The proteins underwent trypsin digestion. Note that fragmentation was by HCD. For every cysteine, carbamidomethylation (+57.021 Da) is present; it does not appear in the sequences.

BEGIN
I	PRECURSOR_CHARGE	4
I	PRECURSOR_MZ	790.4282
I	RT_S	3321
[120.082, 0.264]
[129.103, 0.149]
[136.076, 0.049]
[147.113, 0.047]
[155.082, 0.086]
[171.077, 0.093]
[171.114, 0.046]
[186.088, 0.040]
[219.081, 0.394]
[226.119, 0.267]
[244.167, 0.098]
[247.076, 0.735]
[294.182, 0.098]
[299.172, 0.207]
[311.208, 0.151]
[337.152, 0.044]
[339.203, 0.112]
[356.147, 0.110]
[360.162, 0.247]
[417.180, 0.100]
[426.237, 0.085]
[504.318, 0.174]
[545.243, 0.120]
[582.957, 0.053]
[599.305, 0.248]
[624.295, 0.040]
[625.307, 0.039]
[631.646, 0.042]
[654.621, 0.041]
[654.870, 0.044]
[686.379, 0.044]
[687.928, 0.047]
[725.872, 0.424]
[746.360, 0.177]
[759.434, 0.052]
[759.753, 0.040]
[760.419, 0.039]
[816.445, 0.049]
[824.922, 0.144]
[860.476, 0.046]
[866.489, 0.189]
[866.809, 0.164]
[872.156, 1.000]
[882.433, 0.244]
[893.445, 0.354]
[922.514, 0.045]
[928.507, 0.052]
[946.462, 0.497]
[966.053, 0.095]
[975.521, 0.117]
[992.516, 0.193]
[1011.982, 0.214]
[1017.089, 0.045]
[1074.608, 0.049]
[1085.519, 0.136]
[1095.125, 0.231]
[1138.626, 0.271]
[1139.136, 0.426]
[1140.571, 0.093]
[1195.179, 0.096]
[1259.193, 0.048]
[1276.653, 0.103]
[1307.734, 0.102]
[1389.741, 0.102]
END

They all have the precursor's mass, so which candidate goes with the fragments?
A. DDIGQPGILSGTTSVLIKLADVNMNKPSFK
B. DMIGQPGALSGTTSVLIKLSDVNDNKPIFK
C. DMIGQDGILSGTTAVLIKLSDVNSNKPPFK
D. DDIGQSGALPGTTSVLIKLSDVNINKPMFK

(B)
A count of matched b and y ions gives 3 for A, 18 for B, 8 for C and 3 for D.

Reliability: high
Matched peaks:
mz,ion
872.16,y25³⁺
247.08,b2
1139.14,y21²⁺ iso1
219.08,a2
1138.63,y21²⁺
226.12,int QP
120.08,Imm-F
360.16,b3
1095.13,y20²⁺
299.17,int IGQ
504.32,y4
129.10,y1-H2O
545.24,b5
975.52,y8
339.20,int PGAL
1276.65,y11
1389.74,y12
1307.73,y25²⁺
417.18,b4
294.18,y2
1195.18,y22²⁺
155.08,int PG
426.24,int PGALS
759.43,y13²⁺
1074.61,y9
1259.19,y24²⁺
147.11,y1
171.11,int IG
686.38,y12-H2O²⁺
186.09,int GQ